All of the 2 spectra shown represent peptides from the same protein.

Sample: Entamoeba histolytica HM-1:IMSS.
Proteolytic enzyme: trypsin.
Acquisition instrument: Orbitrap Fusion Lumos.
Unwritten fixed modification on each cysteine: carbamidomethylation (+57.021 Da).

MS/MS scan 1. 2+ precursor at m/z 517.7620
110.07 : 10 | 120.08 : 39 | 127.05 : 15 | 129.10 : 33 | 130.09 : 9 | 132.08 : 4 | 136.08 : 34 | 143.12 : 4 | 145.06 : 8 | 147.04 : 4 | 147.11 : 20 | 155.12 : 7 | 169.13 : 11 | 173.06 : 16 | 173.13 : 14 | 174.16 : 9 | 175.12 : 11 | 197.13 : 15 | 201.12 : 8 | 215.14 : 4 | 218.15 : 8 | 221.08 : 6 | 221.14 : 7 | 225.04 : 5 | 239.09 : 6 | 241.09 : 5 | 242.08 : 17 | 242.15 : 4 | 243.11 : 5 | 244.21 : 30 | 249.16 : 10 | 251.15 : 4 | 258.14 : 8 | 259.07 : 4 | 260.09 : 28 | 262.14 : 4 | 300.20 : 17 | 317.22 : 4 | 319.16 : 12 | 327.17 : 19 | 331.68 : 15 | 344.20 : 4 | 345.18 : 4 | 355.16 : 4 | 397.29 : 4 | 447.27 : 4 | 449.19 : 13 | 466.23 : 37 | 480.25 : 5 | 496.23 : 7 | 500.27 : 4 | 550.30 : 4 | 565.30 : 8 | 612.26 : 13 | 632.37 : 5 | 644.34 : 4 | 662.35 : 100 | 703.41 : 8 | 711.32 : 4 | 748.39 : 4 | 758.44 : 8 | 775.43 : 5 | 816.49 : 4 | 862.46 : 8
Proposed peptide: GDSLPVFGDK [confident, 99%]
Assignments: 662.35 y6; 120.08 immonium F; 466.23 y4; 129.10 y1-H2O; 260.09 b3; 147.11 y1; 242.08 b3-H2O; 173.06 b2; 197.13 int PV; 331.68 y6 2+; 173.13 int SL-CO; 319.16 y3; 169.13 int PV-CO; 130.09 y1-NH3; 201.12 int SL; 565.30 y5; 145.06 a2; 862.46 y8; 775.43 y7; 480.25 y9-H2O 2+; 262.14 y2; 344.20 int PVF; 355.16 b4-H2O; 644.34 y6-H2O

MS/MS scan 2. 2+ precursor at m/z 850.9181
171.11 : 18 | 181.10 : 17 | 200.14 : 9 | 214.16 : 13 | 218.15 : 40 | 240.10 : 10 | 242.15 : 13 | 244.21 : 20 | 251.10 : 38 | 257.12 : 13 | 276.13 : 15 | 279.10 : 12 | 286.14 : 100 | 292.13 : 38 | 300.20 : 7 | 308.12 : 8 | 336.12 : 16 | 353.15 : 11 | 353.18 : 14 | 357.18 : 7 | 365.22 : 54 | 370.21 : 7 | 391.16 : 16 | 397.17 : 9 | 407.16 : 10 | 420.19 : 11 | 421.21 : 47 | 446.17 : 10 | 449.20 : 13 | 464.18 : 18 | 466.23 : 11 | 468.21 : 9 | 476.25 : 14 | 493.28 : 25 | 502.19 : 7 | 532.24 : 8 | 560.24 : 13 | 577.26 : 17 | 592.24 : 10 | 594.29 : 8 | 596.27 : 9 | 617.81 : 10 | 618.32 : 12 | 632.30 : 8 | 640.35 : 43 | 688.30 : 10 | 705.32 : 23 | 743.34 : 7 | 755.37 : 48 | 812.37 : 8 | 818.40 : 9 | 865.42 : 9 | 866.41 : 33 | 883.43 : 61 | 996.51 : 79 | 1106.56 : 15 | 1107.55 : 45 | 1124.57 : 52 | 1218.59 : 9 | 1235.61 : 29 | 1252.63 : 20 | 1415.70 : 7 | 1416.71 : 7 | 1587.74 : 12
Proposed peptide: IGDYQQLQDFQFAK [confident, 99%]
Assignments: 286.14 b3; 996.51 y8; 883.43 y7; 365.22 y3; 1124.57 y9; 755.37 y6; 421.21 a4; 1107.55 y9-NH3; 640.35 y5; 218.15 y2; 292.13 int YQ; 251.10 int DY-CO; 866.41 y7-NH3; 1235.61 y10-NH3; 493.28 y4; 705.32 b6; 1252.63 y10; 464.18 int GDYQ; 171.11 b2; 577.26 b5; 391.16 int QDF; 336.12 int GDY; 276.13 int FQ; 1106.56 y9-H2O; 476.25 y4-NH3; 242.15 int QL; 257.12 int QQ; 449.20 b4; 214.16 int QL-CO; 560.24 b5-NH3; 1587.74 y13; 618.32 y10-H2O 2+ iso1; 279.10 int DY; 420.19 int YQQ; 688.30 b6-NH3; 617.81 y10-H2O 2+; 407.16 int DYQ; 200.14 y2-H2O; 865.42 y7-H2O; 818.40 b7; 357.18 int LQD; 1416.71 y11 iso1; 370.21 int QQL; 1415.70 y11

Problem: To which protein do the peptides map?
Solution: Rho guanine nucleotide exchange factor, putative (EHI_005910, C4M2M6).

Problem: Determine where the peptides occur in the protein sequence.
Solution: GDSLPVFGDK (176-185), IGDYQQLQDFQFAK (835-848).

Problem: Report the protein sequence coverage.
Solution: Coverage 3% (24/921 residues).